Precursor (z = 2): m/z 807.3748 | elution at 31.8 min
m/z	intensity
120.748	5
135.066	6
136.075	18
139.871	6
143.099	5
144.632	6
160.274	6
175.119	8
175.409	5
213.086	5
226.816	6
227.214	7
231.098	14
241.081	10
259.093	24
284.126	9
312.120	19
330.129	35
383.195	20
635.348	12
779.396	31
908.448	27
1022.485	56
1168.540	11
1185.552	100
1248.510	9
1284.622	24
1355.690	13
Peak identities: 175.12: y1 | 635.35: y5 | 779.40: y7 | 908.45: y8 | 1022.49: y9 | 1185.55: y10 | 1284.62: y11 | 259.09: b2 | 330.13: b3 | 1168.54: y10-NH3 | 241.08: b2-H2O | 312.12: b3-H2O | 231.10: a2 | 136.08: Imm-Y
Plausible peptides: {"EEAVYNEGSFAIER": 0.50, "EEAVYNEGSFALER": 0.50}
These differ only by I and L, which have the same mass.
Observed mass: 1612.735 Da

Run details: Enzyme used for proteolysis: trypsin. MS2 spectra: HCD, acquired on Q Exactive HF.